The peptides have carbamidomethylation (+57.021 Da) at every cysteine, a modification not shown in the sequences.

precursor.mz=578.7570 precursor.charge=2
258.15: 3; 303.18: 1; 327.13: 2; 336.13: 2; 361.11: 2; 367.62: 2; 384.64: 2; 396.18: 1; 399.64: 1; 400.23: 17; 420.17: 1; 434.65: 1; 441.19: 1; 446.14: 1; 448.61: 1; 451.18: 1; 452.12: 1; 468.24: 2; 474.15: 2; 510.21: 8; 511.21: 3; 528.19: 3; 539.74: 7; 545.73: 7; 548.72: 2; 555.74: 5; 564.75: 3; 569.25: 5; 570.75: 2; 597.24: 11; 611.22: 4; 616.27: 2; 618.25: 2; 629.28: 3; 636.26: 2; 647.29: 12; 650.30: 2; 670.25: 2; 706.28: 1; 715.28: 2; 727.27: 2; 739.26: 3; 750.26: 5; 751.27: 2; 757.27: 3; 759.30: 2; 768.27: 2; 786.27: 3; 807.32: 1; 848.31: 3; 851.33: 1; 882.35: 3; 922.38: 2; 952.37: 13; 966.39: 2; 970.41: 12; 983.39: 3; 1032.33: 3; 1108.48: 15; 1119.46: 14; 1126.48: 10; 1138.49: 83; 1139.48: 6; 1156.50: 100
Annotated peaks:
y2 303.18
y3 400.23
y5 647.29
y6 786.27
y8 970.41
b3 258.15
b5 510.21
b6 597.24
b7 757.27
y5-H2O 629.28
y6-H2O 768.27
y6-H2O^2 384.64
y7-NH3 882.35
y8-H2O 952.37
b7-H2O 739.26
a6 569.25
prec 1156.50
Shortlist: {"SVALDSCPQR + an aluminium ion in place of three protons (+23.958 Da) (site open)": 0.90}
Source protein: Small ribosomal subunit protein uS12 (rpsL, A5FMY5)
Location: 21-30
Precursor neutral mass: 1155.499 Da

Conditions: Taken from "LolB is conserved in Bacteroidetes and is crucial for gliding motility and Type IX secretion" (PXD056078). organism=Flavobacterium johnsoniae. Proteins were digested with trypsin. The measurements were made on timsTOF Pro.